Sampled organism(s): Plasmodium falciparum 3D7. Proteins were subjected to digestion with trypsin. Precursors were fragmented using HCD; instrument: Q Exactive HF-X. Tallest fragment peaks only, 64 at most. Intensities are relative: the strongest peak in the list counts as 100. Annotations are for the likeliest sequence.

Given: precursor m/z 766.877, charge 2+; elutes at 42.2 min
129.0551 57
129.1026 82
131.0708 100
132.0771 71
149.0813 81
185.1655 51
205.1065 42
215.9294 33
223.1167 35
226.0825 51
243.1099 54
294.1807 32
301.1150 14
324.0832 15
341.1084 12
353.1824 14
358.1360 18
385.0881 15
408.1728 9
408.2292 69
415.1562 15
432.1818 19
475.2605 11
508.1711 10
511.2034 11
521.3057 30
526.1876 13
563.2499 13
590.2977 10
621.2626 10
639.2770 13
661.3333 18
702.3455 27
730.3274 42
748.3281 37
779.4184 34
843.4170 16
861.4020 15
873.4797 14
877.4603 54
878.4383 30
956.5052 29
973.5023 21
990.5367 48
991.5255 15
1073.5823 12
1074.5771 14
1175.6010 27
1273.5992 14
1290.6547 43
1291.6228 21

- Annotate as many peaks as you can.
  * 294.1807 = y2
* 408.2292 = y3
* 521.3057 = y4
* 877.4603 = y7
* 990.5367 = y8
* 1175.6010 = y10
* 1290.6547 = y11
* 243.1099 = b2
* 358.1360 = b3
* 415.1562 = b4
* 129.1026 = y1-H2O
* 973.5023 = y8-NH3
* 1273.5992 = y11-NH3
* 226.0825 = b2-NH3
* 341.1084 = b3-NH3
* 526.1876 = b5-NH3
* 639.2770 = b6-NH3
* 301.1150 = internal QDG

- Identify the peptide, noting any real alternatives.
    NQDGQINNQINFK [high, 99%]

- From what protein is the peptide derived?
  Nucleolar preribosomal GTPase, putative (PF3D7_0528800, Q8I3H9), residues 450 to 462.

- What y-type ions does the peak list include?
  y2, y3, y4, y7, y8, y10 and y11.

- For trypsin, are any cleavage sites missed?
  There are none.

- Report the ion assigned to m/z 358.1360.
  The m/z 358.1360 peak is b3, meaning the first 3 residues (NQD), charge 1+.